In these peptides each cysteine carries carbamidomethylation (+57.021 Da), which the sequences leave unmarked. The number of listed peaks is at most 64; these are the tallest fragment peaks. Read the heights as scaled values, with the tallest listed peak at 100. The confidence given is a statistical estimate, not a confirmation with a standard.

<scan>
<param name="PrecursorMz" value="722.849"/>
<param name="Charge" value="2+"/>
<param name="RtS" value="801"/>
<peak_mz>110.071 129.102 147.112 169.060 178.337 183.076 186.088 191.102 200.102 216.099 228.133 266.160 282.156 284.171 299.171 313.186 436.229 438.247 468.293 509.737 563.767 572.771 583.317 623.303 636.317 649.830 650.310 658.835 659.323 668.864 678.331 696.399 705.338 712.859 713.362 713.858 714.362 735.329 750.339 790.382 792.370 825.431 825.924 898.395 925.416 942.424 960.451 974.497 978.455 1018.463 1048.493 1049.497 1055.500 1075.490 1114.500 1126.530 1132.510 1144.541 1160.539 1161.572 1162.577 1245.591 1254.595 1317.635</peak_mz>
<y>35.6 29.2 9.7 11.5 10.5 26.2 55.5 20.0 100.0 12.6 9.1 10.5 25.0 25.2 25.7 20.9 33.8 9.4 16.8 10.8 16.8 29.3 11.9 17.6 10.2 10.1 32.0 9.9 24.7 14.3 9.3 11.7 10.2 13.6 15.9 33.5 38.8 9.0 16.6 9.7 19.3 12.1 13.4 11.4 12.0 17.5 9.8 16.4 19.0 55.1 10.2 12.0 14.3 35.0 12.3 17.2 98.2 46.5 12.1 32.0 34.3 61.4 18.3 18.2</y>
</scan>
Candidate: AQLGGPEAAKSDETA (99%)
PTMs: none | Elemental formula: C59H97N17O25 | Theoretical neutral mass: 1443.6842 Da | Backbone bonds with an ion: 7 of 14 | Residues whose order the peaks leave open: A1-Q2, P6-E7, A8-E13
Assignments:
ion	m/z
b2	200.102
y12	1132.510
y13	1245.591
y10	1018.463
y11	1075.490
b2-NH3	183.076
int(QLG)	299.171
b3	313.186
y2	191.102
y8	792.370
b13	1254.595
y13++	623.303
y12-H2O	1114.500
y10++	509.737
b14++	678.331
int(LGG)	228.133

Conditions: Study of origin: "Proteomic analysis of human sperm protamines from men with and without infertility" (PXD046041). The sample derives from Homo sapiens. Sample details: material: sperm; extract: acid-extracted protamines, gel bands of protamine 1 and 2. Digestion enzyme: trypsin. The instrument in this experiment was Orbitrap Fusion Lumos.